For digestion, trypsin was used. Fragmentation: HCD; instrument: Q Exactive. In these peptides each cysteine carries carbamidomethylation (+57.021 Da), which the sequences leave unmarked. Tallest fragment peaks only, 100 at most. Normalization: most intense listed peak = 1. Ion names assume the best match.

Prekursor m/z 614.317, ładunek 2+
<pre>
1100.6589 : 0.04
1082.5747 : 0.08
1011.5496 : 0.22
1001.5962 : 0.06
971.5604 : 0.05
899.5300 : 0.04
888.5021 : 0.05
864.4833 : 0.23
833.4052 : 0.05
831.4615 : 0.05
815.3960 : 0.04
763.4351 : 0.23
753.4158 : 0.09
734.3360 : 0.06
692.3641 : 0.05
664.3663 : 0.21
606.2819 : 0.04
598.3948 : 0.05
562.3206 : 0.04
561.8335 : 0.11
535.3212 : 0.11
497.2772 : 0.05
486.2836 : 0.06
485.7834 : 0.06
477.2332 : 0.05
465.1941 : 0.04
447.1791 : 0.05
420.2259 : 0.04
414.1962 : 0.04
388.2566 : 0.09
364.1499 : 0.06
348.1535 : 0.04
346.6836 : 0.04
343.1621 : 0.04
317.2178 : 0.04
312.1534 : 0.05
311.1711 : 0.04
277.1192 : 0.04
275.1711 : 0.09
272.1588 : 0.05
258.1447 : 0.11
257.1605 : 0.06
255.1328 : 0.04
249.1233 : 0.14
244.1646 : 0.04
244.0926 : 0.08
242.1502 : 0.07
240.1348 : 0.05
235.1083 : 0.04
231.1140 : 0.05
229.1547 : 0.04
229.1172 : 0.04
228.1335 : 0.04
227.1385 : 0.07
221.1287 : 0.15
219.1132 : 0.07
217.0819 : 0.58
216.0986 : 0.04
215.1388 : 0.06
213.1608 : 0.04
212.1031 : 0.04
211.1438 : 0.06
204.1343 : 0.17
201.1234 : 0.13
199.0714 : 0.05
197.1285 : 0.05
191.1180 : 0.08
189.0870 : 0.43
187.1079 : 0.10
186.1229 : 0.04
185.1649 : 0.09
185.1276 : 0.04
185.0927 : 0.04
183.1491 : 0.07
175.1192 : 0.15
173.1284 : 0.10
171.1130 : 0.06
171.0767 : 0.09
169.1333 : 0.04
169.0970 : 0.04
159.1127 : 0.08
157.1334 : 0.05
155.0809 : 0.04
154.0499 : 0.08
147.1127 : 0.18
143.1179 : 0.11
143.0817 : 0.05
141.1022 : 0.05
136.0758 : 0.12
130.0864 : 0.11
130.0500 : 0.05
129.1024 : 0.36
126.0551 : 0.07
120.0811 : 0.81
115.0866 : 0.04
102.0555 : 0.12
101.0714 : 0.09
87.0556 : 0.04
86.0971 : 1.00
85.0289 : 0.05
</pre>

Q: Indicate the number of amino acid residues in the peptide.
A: The peptide is 10 residues long.

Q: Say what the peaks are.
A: 147.1127 y1 +K, 275.1711 y2 +Q, 388.2566 y3 +L, 535.3212 y4 +F, 664.3663 y5 +E, 763.4351 y6 +V, 864.4833 y7 +T, 1011.5496 y8 +F, 217.0819 b2 +SE, 364.1499 b3 +F, 465.1941 b4 +T, 129.1024 y1-H2O, 130.0864 y1-NH3, 257.1605 y2-H2O, 258.1447 y2-NH3, 497.2772 y8-H2O^2, 199.0714 b2-H2O, 189.0870 a2, 173.1284 internal TV-CO, 201.1234 internal TV, 221.1287 internal FT-CO, 229.1172 internal VE, 231.1140 internal FT-H2O, 242.1502 internal LQ, 249.1233 internal FT, 277.1192 internal EF, 477.2332 internal EFTV, 86.0971 imm L/I, 101.0714 imm Q, 102.0555 imm E, 120.0811 imm F

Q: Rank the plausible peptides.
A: SEFTVEFLQK
Reliability: 0.99
Lower-ranked matches: none found

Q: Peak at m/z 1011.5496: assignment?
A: You are looking at y8 at m/z 1011.5496, which corresponds to the last 8 residues (FTVEFLQK), charge 1+.

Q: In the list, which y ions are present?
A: y1, y2, y3, y4, y5, y6, y7 and y8.